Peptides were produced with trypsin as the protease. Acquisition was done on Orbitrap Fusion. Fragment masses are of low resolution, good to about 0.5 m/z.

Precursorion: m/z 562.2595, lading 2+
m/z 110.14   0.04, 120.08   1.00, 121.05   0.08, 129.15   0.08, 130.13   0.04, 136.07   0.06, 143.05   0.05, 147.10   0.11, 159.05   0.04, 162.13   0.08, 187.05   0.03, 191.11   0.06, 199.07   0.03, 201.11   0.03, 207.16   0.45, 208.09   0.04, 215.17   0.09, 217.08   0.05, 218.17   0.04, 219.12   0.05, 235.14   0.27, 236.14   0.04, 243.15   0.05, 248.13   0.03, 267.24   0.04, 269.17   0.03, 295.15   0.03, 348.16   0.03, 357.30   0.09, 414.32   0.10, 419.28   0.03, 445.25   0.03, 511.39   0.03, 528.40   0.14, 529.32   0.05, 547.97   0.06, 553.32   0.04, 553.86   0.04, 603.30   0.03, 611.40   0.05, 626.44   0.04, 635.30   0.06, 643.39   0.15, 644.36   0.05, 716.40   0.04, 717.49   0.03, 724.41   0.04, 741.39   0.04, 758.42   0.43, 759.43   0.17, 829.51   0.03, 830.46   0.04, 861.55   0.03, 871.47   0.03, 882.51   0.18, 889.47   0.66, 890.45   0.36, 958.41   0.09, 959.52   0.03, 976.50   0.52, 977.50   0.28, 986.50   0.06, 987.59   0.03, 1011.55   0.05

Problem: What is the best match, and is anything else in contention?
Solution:
1. FSMDDNGPLK | 99%

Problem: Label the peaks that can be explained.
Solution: 889.47: y8, 976.50: y9, 207.16: a2, 758.42: y7, 890.45: y8 13C, 235.14: b2, 759.43: y7 13C, 643.39: y6, 528.40: y5, 147.10: y1, 414.32: y4, 958.41: y9-H2O, 357.30: y3, 129.15: y1-H2O, 529.32: y5 13C, 217.08: b2-H2O, 644.36: y6 13C, 243.15: y2-NH3, 553.32: p-H2O++, 741.39: y7-NH3, 626.44: y6-NH3, 445.25: y8++, 871.47: y8-H2O, 348.16: b3-H2O, 511.39: y5-NH3

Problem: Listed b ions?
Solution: b2.

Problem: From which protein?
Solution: dolichyl-phosphooligosaccharide-protein glycotransferase (Nmar_0075, A9A114), residues 671 to 680.

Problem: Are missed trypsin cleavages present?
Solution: None present.